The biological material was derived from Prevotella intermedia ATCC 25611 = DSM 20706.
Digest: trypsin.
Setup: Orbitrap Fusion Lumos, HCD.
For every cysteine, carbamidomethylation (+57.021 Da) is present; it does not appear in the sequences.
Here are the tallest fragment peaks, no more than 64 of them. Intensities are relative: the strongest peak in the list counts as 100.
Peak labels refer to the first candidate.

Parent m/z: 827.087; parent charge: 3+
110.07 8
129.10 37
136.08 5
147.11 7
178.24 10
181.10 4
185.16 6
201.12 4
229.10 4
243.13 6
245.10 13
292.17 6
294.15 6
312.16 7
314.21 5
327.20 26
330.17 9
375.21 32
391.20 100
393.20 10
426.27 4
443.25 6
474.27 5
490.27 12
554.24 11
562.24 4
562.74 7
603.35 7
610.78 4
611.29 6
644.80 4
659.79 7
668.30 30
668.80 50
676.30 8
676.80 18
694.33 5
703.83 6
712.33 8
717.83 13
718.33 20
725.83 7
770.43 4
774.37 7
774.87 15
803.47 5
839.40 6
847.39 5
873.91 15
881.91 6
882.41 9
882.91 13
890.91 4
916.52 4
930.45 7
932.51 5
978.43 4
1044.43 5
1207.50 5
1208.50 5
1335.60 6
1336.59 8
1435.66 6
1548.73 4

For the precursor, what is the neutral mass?
2478.239 Da, from (m/z − 1.00728) × 3.

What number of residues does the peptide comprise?
Number of residues: 21.

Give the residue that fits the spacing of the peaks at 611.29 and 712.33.
A difference of 101.04 is observed; it matches threonine (T), residue mass 101.05.

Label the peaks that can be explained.
y1 (147.11), y2 (294.15), y3 (391.20), y4 (490.27), y5 (603.35), y7 (803.47), y8 (932.51), b2 (292.17), b5 (611.29), b6 (712.33), b8 (978.43), b9^2+ (554.24), b10^2+ (610.78), b11 (1335.60), b11^2+ (668.30), b12^2+ (717.83), b13^2+ (774.37), b15^2+ (882.41), y1-18 (129.10), y3-64 (327.20), y4-64 (426.27), b3-18^2+ (181.10), b6-18 (694.33), b11-17^2+ (659.79), b16-17^2+ (930.45), SI internal (201.12), EL internal (243.13), PM(ox) internal (245.10), LES-18 internal (312.16), SIL internal (314.21), LES internal (330.17), LESI internal (443.25), imm(H) (110.07), imm(Y) (136.08), b12^2+ isotope (718.33), b15^2+ isotope (882.91), b11 isotope (1336.59)

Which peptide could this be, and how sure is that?
  KYSTMTHEELDVLESILVPM(ox)K (confidence 0.99)